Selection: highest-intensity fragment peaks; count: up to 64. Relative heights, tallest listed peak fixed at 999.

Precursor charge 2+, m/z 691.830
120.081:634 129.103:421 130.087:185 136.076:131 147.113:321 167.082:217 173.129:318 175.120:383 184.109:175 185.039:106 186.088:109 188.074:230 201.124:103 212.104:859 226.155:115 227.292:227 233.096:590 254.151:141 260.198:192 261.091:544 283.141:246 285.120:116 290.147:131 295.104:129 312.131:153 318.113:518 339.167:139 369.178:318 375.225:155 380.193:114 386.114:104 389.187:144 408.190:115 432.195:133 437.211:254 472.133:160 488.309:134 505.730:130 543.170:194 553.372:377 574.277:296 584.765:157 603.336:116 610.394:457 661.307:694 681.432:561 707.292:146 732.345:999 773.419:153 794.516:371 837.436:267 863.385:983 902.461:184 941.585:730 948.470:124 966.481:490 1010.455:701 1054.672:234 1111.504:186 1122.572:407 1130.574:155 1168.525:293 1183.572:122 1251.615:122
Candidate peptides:
  MEGVESFDIDIK, probability 0.99
Calculated monoisotopic mass: 1381.6435 Da
Matched intensity: 28%
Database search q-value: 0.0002
Observed mass: 1381.645 Da
Annotation:
| m/z | ion |
|---|---|
| 120.08 | imm. F |
| 129.10 | y1-H2O |
| 130.09 | y1-NH3 |
| 147.11 | y1 |
| 233.10 | a2 |
| 260.20 | y2 |
| 261.09 | b2 |
| 318.11 | b3 |
| 375.23 | y3 |
| 488.31 | y4 |
| 603.34 | y5 |
| 837.44 | y7 |
| 948.47 | y8-H2O |
| 966.48 | y8 |
| 1122.57 | y10 |
| 1251.62 | y11 |

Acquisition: Organism: Arabidopsis thaliana. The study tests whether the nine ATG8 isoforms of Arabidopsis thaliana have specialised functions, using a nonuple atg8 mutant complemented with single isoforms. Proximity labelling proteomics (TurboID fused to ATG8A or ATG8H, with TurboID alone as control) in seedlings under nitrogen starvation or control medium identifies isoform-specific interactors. Proteolysis was carried out with trypsin. Spectra were recorded on Orbitrap Exploris 480 using HCD fragmentation.